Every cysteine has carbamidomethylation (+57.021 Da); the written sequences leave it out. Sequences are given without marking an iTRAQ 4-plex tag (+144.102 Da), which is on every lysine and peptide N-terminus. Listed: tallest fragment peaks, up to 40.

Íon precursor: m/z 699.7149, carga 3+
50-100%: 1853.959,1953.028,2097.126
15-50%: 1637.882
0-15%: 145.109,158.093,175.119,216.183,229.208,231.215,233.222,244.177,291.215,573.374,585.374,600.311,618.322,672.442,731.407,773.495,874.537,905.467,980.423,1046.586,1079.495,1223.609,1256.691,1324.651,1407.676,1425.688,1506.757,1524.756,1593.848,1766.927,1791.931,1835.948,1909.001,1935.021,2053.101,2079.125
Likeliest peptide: VSEGTLLNAGDTTVLATIR and a sodium ion in place of a proton (+21.982 Da), position not fixed by the fragments
ID confidence: high
Peaks accounted for: y1 175.119; y5 573.374; y6 672.442; y7 773.495; y8 874.537; y16 1637.882; y17 1766.927; y18 1853.959; b1 244.177; b5 618.322; b6 731.407; b11 1223.609; b12 1324.651; b13 1425.688; b14 1524.756; y1-NH3 158.093; y18-H2O 1835.948; b5-H2O 600.311; b13-H2O 1407.676; b14-H2O 1506.757; b17-H2O 1791.931; a1 216.183; p 2097.126; cleaved tag 145.109

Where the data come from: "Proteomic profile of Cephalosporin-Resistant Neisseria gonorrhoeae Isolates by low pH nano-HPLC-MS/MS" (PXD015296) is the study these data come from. The sample derives from Neisseria gonorrhoeae. The sample: material: cells; medium: GC agar; time: 20 h growth; extract: whole-cell lysate, tryptic peptides; itraq channels: reference strain ATCC 49226 (114) and three cephalosporin-resistant clinical isolates (115, 116, 117). Cleavage enzyme: trypsin. Tandem mass spectra were obtained on Q Exactive.